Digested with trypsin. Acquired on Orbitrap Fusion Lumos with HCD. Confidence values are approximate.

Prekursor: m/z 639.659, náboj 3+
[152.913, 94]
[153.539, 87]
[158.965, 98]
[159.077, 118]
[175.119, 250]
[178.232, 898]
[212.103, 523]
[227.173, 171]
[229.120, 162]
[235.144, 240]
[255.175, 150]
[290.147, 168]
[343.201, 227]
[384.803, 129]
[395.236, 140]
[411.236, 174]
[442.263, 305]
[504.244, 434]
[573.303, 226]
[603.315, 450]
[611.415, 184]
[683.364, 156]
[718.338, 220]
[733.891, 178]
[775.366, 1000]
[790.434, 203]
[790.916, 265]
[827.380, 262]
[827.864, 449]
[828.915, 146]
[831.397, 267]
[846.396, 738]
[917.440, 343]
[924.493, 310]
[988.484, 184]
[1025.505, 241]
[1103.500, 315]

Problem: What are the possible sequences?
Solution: ASALVSATIDAAAGDVGNDAK, high, 99%

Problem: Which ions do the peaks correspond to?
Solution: y5 504.244; y6 603.315; y7 718.338; y8 775.366; y9 846.396; y10 917.440; y11 988.484; y12 1103.500; b2 159.077; b4 343.201; b5 442.263; b3-H2O 212.103; b8-H2O 683.364; int. ID 229.120

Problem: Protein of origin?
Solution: Uncharacterized protein (I4F81_010888, A0ACC3CDQ0, Pyropia yezoensis), residues 419 to 439.